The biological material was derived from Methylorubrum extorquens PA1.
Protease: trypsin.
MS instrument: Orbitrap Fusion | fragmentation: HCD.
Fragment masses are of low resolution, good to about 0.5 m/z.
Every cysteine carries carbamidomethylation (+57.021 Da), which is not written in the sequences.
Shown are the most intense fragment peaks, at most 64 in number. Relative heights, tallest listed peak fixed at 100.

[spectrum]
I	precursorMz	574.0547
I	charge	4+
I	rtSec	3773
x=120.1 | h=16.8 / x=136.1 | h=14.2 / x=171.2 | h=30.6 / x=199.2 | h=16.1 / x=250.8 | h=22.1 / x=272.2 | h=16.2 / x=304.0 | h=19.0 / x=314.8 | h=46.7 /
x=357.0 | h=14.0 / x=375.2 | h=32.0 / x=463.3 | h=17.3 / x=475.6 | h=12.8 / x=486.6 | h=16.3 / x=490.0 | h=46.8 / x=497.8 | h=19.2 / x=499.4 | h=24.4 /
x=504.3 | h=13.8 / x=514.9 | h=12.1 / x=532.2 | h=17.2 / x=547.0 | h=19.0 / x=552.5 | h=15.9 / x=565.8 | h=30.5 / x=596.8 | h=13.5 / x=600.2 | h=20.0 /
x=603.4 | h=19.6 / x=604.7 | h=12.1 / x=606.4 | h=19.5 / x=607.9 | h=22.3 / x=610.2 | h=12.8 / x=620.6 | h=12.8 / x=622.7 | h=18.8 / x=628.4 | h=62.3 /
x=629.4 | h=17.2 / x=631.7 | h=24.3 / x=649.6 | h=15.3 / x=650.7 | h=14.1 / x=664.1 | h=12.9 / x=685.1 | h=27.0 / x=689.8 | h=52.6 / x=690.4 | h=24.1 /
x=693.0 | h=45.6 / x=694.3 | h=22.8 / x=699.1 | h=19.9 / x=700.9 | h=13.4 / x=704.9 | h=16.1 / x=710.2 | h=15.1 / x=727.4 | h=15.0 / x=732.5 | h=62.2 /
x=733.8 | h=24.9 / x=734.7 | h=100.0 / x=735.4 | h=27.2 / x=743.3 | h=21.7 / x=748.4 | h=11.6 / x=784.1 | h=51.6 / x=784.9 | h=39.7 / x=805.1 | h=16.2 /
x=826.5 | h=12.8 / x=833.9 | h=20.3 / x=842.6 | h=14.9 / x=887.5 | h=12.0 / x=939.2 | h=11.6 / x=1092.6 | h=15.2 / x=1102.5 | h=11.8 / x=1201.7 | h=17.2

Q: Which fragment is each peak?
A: 120.1 immonium F, 171.2 b2, 272.2 a3, 314.8 b6(2+) or y6(2+), 375.2 y3, 490.0 b13(3+), 547.0 y10(2+), 603.4 y11(2+), 628.4 y6 or b6, 727.4 y7, 734.7 b13(2+), 743.3 b7, 784.1 b14(2+), 826.5 y8, 833.9 y15(2+) or b15(2+), 1092.6 y10, 1201.7 b11

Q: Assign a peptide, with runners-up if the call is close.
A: VAEDRGDVVFLHEVVPGVAER
Confidence: 99%

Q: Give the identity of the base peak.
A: At m/z 734.7: b13(2+), corresponding to the first 13 residues (VAEDRGDVVFLHE), charge 2+.